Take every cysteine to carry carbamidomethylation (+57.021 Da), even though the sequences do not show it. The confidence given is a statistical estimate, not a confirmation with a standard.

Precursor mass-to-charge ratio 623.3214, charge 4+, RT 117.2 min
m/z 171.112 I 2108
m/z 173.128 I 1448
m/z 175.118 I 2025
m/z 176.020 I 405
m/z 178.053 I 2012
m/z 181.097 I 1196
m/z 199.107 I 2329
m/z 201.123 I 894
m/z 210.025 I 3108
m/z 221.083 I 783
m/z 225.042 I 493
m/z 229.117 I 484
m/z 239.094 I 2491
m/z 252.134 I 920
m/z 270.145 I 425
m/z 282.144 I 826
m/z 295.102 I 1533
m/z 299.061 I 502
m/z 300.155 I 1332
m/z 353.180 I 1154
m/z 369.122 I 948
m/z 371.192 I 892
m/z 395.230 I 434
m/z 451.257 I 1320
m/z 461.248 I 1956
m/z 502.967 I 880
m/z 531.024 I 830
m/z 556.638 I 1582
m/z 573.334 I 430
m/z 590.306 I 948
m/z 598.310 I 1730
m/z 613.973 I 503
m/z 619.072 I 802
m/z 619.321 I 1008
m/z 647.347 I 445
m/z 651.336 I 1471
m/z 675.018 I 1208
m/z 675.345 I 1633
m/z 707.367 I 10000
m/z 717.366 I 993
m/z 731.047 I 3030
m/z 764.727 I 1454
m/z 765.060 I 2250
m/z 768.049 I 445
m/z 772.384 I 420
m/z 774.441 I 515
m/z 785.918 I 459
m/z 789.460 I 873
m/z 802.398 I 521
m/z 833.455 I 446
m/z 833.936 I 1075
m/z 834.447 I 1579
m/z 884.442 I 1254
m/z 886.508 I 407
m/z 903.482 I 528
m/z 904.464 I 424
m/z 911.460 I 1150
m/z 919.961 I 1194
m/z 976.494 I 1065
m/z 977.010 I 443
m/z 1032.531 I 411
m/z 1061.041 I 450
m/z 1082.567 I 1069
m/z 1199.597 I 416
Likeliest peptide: TPTAPALAFGEERLDYAELNRR
Reliability: 90%
Alternative assignments: nothing close
Formula: C109H172N32O35; Calculated mass: 2489.2663 Da; Precursor mass error: -3.9 ppm; Share of listed intensity explained: 55%; Backbone bonds with an ion: 9 of 21; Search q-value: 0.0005; Source protein: Probable non-ribosomal peptide synthetase (PA2402, Q9I179); Residues whose order the peaks leave open: T1-P2, F9-D15, Y16-R21
Annotated peaks:
m/z 171.112: a2
m/z 175.118: y1
m/z 181.097: b2-H2O
m/z 199.107: b2
m/z 201.123: int LD-CO
m/z 229.117: int LD
m/z 252.134: int PTA-H2O
m/z 270.145: int PTA
m/z 282.144: b3-H2O
m/z 300.155: b3
m/z 353.180: b4-H2O
m/z 371.192: b4
m/z 461.248: y7++
m/z 619.072: parent-NH3++++
m/z 619.321: parent-NH3++++ iso1
m/z 651.336: y16+++
m/z 675.018: y17+++
m/z 707.367: y18+++
m/z 731.047: y19+++
m/z 764.727: y20+++
m/z 765.060: y20+++ iso1
m/z 802.398: y13-NH3++
m/z 884.442: y14++
m/z 903.482: y7-H2O
m/z 904.464: y7-NH3
m/z 919.961: y15++
m/z 976.494: y16++

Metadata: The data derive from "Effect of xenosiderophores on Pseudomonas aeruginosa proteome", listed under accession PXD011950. Sample origin: Pseudomonas aeruginosa PAO1. Experimental condition: strain: PAO1; material: cell lysate; medium: iron-starvation medium. enzyme=trypsin. The spectra were recorded on Q Exactive.